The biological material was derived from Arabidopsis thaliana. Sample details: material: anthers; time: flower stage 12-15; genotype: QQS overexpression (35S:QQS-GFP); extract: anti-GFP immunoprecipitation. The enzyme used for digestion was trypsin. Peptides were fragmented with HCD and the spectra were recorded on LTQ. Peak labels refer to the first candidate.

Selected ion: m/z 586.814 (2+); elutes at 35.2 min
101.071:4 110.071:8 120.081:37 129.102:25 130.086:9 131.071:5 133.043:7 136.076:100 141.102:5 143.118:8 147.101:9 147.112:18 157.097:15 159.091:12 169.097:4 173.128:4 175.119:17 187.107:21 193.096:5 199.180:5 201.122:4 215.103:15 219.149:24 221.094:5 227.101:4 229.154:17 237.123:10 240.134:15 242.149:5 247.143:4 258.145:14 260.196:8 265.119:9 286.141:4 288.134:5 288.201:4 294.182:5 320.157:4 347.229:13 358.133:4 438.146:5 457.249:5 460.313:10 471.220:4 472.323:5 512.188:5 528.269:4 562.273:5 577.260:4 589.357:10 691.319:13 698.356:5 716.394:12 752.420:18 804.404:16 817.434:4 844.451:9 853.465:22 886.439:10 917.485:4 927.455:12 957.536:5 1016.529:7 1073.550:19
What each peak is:
  136.076 imm. Y
  129.102 a2
  853.465 y7
  1073.550 y9
  147.112 y1
  752.420 y6
  157.097 b2
  347.229 y3
  589.357 y5
  237.123 internal YT-CO
  460.313 y4
  130.086 y1-NH3
  265.119 internal YT
  260.196 y2
  1016.529 y8
  193.096 internal GY-CO
  221.094 internal GY
  528.269 y9-H2O++
  173.128 internal LS-CO
  201.122 internal LS
  320.157 b3
Best candidate: VGYTYELSLK
ID confidence: secure, 99%
Modifications: none
Formula: C55H85N11O17
Matched intensity: 45%
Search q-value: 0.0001
Precursor neutral mass: 1171.613 Da
Order not shown by the fragments: none